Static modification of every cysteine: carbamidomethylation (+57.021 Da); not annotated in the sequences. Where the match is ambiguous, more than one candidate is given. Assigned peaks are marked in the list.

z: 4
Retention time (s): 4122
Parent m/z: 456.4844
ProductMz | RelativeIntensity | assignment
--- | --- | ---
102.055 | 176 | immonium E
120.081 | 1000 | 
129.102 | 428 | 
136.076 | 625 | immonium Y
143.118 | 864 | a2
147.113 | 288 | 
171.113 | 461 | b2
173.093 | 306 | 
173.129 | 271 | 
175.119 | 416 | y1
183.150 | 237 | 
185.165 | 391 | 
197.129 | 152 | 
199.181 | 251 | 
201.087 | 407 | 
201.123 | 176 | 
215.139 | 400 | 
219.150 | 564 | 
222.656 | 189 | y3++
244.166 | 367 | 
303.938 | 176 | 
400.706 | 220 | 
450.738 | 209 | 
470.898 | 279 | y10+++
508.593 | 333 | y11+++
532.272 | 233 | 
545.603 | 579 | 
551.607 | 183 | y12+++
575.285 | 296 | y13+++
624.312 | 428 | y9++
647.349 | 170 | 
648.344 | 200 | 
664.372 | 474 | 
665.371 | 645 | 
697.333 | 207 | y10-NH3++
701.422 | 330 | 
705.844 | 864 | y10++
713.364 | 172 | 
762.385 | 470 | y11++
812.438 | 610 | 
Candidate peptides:
#1 VAELYEEEMRELRR (prob. 99%)
Molecular formula: C77H127N23O26S
Theoretical neutral mass: 1821.9043 Da
Explained intensity: 38%
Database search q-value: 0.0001
Organism: Mus musculus
Precursor neutral mass: 1821.908 Da

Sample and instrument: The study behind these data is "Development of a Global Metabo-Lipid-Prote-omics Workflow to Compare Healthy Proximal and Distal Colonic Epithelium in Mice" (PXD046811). The analysed material came from Mus musculus. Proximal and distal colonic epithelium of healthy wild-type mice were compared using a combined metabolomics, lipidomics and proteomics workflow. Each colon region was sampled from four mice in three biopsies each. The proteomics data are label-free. Sample details: genotype: wild type; health: healthy. The proteins had been digested by trypsin. Spectra from Q Exactive HF-X, fragmentation method HCD.